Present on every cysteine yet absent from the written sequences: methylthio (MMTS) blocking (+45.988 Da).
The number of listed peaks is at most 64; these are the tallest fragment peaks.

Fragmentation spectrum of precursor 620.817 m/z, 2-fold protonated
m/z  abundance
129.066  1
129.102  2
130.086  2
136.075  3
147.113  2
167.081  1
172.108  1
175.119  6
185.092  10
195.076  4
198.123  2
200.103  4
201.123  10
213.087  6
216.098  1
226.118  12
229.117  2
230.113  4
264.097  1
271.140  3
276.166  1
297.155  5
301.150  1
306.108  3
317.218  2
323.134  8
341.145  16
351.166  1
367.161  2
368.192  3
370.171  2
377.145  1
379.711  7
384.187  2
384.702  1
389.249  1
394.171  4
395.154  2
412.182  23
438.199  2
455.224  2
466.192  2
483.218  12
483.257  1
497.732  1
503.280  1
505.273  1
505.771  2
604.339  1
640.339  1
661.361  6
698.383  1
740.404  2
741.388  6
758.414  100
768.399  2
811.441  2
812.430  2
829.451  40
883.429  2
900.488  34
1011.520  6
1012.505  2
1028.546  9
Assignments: {"y1 +R": 175.12, "y2 +T": 276.17, "y3 +L": 389.25, "y5 +SQ": 604.34, "y6 +G": 661.36, "y7 +P": 758.41, "y7 2+": 379.71, "y8 +A": 829.45, "y9 +A": 900.49, "y10 +Q": 1028.55, "b2 +DP": 213.09, "b3 +Q": 341.15, "b4 +A": 412.18, "b5 +A": 483.22, "y7-H2O": 740.40, "y7-NH3": 741.39, "y8-H2O": 811.44, "y8-NH3": 812.43, "y10-NH3": 1011.52, "y10-H2O 2+": 505.77, "b2-H2O": 195.08, "b3-H2O": 323.13, "b4-H2O": 394.17, "b4-NH3": 395.15, "b5-NH3": 466.19, "a2": 185.09, "a4": 384.19, "a5": 455.22, "int QA-CO": 172.11, "int PQ-CO": 198.12, "int QA": 200.10, "int SQ": 216.10, "int PQ": 226.12, "int QAA": 271.14, "int PQA": 297.16, "int PQAA": 368.19, "int PGSQ": 370.17, "int PGSQL": 483.26}
Top candidate: DPQAAPGSQLTR (confident, 99%)
Elemental formula: C51H85N17O19 | Theoretical neutral mass: 1239.6208 Da | Explained intensity: 87% | Bond coverage: 9 of 11 | Precursor neutral mass: 1239.619 Da

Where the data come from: Sampled organism(s): Marchantia polymorpha. enzyme=trypsin. The fragmentation method was HCD, and the measurements were made on Orbitrap Exploris 480.